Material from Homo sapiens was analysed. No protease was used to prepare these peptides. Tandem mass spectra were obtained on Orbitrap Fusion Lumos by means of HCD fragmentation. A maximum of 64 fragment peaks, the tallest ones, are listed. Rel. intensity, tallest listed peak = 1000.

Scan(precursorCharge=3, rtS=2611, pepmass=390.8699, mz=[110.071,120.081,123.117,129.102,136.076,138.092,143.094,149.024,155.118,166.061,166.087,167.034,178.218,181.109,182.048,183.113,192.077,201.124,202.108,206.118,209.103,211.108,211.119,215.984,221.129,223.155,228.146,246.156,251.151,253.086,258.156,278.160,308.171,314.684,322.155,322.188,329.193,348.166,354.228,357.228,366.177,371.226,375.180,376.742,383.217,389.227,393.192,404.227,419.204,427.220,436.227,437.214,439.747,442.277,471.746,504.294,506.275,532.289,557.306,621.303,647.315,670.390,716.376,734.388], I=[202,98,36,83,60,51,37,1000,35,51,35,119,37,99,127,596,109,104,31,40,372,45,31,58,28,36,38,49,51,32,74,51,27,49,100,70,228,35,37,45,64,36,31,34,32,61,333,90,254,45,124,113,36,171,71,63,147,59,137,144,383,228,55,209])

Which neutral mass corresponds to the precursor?
By the relation M = (m/z − 1.00728) × 3, M is 1169.588 Da.

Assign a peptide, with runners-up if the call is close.
EVAHLDLARM[Oxidation]
Conf.: secure, 99%
Also possible: n/a

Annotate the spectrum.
{"110.071": "imm(H)", "201.124": "a2", "211.108": "b2-H2O", "258.156": "y2-CH4SO", "308.171": "internal-VAH", "322.155": "y2", "322.188": "internal-AHL", "329.193": "y3-CH4SO", "366.177": "internal-HLD", "375.180": "y3-H2O", "393.192": "y3", "404.227": "y7-CH4SO²⁺", "419.204": "b4-H2O", "427.220": "y7-H2O²⁺", "436.227": "y7²⁺", "437.214": "b4", "439.747": "y8-CH4SO²⁺", "442.277": "y4-CH4SO", "471.746": "y8²⁺", "506.275": "y4", "532.289": "b5-H2O", "557.306": "y5-CH4SO", "621.303": "y5", "647.315": "b6-H2O", "670.390": "y6-CH4SO", "716.376": "y6-H2O", "734.388": "y6"}

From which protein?
Antiviral innate immune response effector IFIT1 (IFIT1, P09914), residues 340 to 349.

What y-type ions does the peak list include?
y2, y3, y4, y5, y6, y7 and y8.